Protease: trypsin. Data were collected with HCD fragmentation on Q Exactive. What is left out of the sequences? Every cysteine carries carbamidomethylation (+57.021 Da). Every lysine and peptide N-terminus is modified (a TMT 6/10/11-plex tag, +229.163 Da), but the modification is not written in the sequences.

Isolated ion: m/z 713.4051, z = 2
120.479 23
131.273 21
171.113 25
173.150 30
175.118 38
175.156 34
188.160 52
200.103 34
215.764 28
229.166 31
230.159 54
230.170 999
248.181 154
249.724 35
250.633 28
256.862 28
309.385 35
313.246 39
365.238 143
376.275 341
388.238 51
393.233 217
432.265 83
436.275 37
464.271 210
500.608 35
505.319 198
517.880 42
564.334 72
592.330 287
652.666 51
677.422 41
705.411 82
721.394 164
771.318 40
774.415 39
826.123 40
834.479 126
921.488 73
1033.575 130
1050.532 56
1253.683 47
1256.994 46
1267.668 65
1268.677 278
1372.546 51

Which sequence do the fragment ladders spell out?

The precursor ion (m/z 713.4051, charge 2+) has a neutral mass of 1424.796 Da.

Reading the y ions from the C-terminus, with water plus a proton (19.018) as the start:
y1 376.275: +357.257 = K(+229.16)
y2 505.319: +129.044 = E
y4 721.394: +216.075 = perhaps D + T, or E + S (order unknown)
y5 834.479: +113.085 = L/I
y7 1033.575: +199.096 = perhaps A + Q (order unknown)
From the last y ion up to MH+: 392.23 = Y with the terminal +229.16

b-ion ladder, read starting at the N-terminus, from a single proton (1.007):
b1 393.233: +392.226 = Y with the terminal +229.16
b2 464.271: +71.038 = A
b3 592.330: +128.059 = Q
b4 705.411: +113.081 = L/I
b6 921.488: +216.077 = perhaps D + T, or E + S (order unknown)
b7 1050.532: +129.044 = E
Last b ion to MH+ minus water: 357.26 = K(+229.16)

Result: YAQL[gap 216.077]EK, incomplete where a mass is shown. Read L as L or I.

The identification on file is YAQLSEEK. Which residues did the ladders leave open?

216.077: SE, 216.075 by calculation
Whole peptide: calculated 1424.792 Da, measured 1424.796.

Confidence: near certain
Identified fragments:
* 376.28 = y1
* 505.32 = y2
* 721.39 = y4
* 834.48 = y5
* 1033.58 = y7
* 393.23 = b1
* 464.27 = b2
* 592.33 = b3
* 705.41 = b4
* 921.49 = b6
* 1050.53 = b7
* 365.24 = a1
* 436.28 = a2
* 564.33 = a3
* 677.42 = a4
* 200.10 = internal-AQ
* 230.17 = cleaved tag